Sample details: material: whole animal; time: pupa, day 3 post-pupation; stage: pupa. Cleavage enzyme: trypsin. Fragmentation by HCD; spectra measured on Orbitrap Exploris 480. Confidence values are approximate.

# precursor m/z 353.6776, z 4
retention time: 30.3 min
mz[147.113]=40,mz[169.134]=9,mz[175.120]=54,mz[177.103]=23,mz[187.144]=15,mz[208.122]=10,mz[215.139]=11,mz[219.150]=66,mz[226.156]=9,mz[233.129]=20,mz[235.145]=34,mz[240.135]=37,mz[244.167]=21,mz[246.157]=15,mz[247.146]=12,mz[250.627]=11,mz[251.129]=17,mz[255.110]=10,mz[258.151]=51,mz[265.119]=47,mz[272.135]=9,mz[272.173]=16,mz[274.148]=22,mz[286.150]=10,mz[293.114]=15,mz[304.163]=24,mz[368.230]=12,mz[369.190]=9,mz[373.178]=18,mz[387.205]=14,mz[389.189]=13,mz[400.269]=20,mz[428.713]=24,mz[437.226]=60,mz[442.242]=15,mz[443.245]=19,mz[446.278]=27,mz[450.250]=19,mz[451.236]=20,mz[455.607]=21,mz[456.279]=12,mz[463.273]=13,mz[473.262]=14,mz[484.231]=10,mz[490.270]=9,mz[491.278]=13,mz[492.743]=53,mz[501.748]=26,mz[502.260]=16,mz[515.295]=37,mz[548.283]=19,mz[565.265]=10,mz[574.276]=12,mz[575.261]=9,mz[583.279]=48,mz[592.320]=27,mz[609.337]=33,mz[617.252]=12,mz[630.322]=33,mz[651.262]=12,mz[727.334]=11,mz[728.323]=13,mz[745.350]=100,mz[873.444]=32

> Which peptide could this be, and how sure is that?
FVYEKDDDRPK [confident, 99%]

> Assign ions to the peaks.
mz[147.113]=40 y1,mz[169.134]=9 ?,mz[175.120]=54 ?,mz[177.103]=23 ?,mz[187.144]=15 ?,mz[208.122]=10 ?,mz[215.139]=11 ?,mz[219.150]=66 a2,mz[226.156]=9 y2-H2O,mz[233.129]=20 ?,mz[235.145]=34 ?,mz[240.135]=37 ?,mz[244.167]=21 y2,mz[246.157]=15 ?,mz[247.146]=12 b2,mz[250.627]=11 ?,mz[251.129]=17 ?,mz[255.110]=10 ?,mz[258.151]=51 y4++,mz[265.119]=47 internal-YE-CO,mz[272.135]=9 internal-DR,mz[272.173]=16 ?,mz[274.148]=22 ?,mz[286.150]=10 ?,mz[293.114]=15 internal-YE,mz[304.163]=24 ?,mz[368.230]=12 ?,mz[369.190]=9 internal-DRP,mz[373.178]=18 y6++,mz[387.205]=14 ?,mz[389.189]=13 y9+++,mz[400.269]=20 y3,mz[428.713]=24 y7-NH3++,mz[437.226]=60 y7++,mz[442.242]=15 ?,mz[443.245]=19 ?,mz[446.278]=27 ?,mz[450.250]=19 ?,mz[451.236]=20 ?,mz[455.607]=21 ?,mz[456.279]=12 ?,mz[463.273]=13 ?,mz[473.262]=14 ?,mz[484.231]=10 ?,mz[490.270]=9 ?,mz[491.278]=13 ?,mz[492.743]=53 y8-H2O++,mz[501.748]=26 y8++,mz[502.260]=16 ?,mz[515.295]=37 y4,mz[548.283]=19 ?,mz[565.265]=10 ?,mz[574.276]=12 y9-H2O++,mz[575.261]=9 ?,mz[583.279]=48 y9++,mz[592.320]=27 ?,mz[609.337]=33 ?,mz[617.252]=12 ?,mz[630.322]=33 y5,mz[651.262]=12 ?,mz[727.334]=11 y6-H2O,mz[728.323]=13 y6-NH3,mz[745.350]=100 y6,mz[873.444]=32 y7

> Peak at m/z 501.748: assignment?
m/z 501.748 = y8++; the last 8 residues (EKDDDRPK), charge 2+.

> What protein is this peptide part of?
Titin (A0A8R2R2V0), residues 748 to 758 (other genes whose proteins hold it: 1).